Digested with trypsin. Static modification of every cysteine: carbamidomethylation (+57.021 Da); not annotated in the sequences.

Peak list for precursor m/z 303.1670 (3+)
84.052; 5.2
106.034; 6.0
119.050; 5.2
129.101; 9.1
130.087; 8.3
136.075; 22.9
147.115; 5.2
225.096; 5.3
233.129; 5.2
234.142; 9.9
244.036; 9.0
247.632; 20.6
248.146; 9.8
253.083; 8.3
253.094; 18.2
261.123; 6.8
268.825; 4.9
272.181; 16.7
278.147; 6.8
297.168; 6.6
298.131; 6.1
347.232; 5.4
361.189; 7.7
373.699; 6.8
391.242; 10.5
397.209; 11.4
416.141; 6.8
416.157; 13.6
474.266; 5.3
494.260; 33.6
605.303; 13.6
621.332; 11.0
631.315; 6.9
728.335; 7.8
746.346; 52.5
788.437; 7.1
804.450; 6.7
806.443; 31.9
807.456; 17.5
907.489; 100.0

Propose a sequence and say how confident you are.
TGKTELMK
ID confidence: highly likely, 95%
Runners-up: n/a

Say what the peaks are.
y1 (147.115), y3 (391.242), y5 (621.332), y7 (806.443), y1-18 (129.101), y1-17 (130.087), y2-17 (261.123), y7-18 (788.437), precursor-18^3 (297.168), precursor (907.489)

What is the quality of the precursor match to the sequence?
Error in ppm: -5.8 (calculated m/z 303.1688).